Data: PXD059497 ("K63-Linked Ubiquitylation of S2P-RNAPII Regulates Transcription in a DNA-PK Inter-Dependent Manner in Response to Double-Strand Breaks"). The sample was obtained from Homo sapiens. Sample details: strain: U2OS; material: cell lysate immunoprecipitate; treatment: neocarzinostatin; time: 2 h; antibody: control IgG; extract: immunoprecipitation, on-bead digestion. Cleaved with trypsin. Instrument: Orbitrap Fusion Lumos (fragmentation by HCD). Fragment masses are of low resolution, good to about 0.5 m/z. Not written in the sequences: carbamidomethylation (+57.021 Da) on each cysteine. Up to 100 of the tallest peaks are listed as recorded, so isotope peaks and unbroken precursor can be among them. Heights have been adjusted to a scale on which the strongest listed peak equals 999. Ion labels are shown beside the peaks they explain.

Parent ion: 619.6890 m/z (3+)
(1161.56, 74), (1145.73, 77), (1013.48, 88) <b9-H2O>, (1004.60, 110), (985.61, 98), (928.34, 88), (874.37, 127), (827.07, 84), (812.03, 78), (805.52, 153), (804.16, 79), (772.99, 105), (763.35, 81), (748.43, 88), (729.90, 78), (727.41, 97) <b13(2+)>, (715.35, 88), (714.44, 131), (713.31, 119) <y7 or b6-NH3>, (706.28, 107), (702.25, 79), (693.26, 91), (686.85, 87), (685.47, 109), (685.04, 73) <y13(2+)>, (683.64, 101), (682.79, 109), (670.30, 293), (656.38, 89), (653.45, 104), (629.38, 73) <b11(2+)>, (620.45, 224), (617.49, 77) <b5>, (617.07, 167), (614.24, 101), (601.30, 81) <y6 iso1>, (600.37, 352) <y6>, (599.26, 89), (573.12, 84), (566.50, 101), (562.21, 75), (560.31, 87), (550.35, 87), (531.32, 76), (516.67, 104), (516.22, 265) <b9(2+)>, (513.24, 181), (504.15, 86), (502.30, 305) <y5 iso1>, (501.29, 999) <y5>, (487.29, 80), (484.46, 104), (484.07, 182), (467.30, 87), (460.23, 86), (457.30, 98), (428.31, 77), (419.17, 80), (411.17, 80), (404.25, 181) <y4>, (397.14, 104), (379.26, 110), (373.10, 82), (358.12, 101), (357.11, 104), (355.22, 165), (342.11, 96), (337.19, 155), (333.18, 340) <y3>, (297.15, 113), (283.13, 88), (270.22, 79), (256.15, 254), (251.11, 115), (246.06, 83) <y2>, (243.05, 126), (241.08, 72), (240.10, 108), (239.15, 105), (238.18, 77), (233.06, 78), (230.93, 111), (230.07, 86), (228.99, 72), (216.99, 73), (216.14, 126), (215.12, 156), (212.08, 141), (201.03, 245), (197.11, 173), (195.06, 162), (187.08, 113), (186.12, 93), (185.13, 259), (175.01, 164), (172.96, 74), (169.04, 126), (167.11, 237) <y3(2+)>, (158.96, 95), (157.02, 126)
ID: MKTQKLDADLLVPASVK (high, 98%)
PTMs: none
Intensity explained: 26%
Bond coverage: 8 of 16
Taxon: Homo sapiens
Neutral mass: 1856.045 Da
Residues whose order the peaks leave open: M1-Q4, L6-D9, V16-K17